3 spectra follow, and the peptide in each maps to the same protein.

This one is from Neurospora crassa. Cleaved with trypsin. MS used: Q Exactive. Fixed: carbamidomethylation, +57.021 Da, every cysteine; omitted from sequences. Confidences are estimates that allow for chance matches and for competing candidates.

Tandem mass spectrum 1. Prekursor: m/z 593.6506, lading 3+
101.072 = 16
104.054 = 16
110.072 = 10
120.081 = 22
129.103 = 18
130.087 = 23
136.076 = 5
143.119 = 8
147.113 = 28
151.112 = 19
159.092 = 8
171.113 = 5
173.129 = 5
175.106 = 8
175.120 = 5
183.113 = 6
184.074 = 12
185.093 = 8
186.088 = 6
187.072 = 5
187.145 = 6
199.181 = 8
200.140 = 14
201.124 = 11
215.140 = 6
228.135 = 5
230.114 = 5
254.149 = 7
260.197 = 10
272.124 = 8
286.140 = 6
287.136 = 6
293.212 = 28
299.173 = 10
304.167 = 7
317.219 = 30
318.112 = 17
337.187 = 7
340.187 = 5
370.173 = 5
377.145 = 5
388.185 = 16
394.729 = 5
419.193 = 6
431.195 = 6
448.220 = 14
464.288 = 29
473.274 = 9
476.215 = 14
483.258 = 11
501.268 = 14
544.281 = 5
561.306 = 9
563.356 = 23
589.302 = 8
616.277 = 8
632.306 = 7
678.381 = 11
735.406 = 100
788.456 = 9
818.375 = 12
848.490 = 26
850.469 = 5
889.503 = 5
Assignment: TTQGIMADLIGDVFGIK [99%]
Fragment annotation: immonium Q at 101.07; immonium M at 104.05; immonium F at 120.08; y1-H2O at 129.10; y1-NH3 at 130.09; int GI-CO at 143.12; y1 at 147.11; int GI at 171.11; a2 at 175.11; b2-H2O at 185.09; int QG at 186.09; int AD at 187.07; int TQ at 230.11; y2 at 260.20; int GDV at 272.12; int IGD at 286.14; int TQG at 287.14; int QGI at 299.17; int VFG at 304.17; y3 at 317.22; int MAD at 318.11; b4-H2O at 370.17; b4 at 388.19; int GDVF at 419.19; int IMAD at 431.20; y4 at 464.29; a5 at 473.27; b5-H2O at 483.26; b5 at 501.27; y5 at 563.36; b6 at 632.31; y6 at 678.38; y7 at 735.41; b8 at 818.38; y8 at 848.49

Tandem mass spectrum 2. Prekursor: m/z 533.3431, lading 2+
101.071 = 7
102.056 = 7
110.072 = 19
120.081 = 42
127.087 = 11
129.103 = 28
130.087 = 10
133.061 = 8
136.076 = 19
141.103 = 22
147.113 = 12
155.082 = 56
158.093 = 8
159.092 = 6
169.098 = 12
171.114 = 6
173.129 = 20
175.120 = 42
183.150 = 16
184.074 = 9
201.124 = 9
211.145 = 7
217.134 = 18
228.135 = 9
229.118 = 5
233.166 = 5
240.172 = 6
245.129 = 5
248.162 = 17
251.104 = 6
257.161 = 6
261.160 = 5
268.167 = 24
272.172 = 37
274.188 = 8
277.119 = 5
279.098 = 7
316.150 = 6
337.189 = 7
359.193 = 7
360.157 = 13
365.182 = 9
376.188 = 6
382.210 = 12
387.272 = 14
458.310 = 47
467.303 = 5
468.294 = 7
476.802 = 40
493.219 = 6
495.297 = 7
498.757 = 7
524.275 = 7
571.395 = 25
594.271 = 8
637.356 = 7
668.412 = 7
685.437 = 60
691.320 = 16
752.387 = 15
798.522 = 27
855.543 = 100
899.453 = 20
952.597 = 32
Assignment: IPGLNLAIVR [99%]
Fragment annotation: int PG-CO at 127.09; int PG at 155.08; y1-NH3 at 158.09; int GL at 171.11; y1 at 175.12; a2 at 183.15; b2 at 211.15; int LN at 228.14; a3 at 240.17; y2-NH3 at 257.16; b3 at 268.17; y2 at 274.19; int PGLN at 382.21; y3 at 387.27; y4 at 458.31; y9-NH3++ at 468.29; y9++ at 476.80; b5 at 495.30; y5 at 571.40; y6-NH3 at 668.41; y6 at 685.44; y7 at 798.52; y8 at 855.54; y9 at 952.60

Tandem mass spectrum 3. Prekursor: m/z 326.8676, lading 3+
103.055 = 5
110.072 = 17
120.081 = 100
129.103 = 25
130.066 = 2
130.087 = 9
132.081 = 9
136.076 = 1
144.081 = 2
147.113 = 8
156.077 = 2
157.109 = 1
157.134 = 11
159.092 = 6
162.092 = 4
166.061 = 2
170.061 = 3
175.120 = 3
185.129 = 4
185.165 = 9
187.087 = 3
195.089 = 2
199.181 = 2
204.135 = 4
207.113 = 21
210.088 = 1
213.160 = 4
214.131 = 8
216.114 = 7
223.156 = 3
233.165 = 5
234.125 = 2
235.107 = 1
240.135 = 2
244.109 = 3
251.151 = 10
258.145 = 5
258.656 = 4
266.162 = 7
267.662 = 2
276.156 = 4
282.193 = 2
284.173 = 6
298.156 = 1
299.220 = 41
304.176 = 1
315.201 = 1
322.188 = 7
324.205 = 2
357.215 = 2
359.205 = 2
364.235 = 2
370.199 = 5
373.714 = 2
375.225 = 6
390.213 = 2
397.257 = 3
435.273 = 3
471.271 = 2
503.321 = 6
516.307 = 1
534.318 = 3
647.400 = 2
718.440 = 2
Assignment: FLALHIHK [99%]
Fragment annotation: immonium H at 110.07; immonium F at 120.08; y1-H2O at 129.10; y1-NH3 at 130.09; y1 at 147.11; a2 at 233.17; y2-H2O at 266.16; y4++ at 267.66; y2 at 284.17; int ALH at 322.19; y5++ at 324.21; int LHI at 364.24; y3 at 397.26; int LALH at 435.27; y4-H2O at 516.31; y4 at 534.32; y5 at 647.40; y6 at 718.44

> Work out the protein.
NAD dependent epimerase/dehydratase (NCU07468, Q7SD38).

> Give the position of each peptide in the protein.
FLALHIHK (19-26), IPGLNLAIVR (166-175), TTQGIMADLIGDVFGIK (260-276).

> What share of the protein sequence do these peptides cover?
That is 35 of 375 residues, so 9%.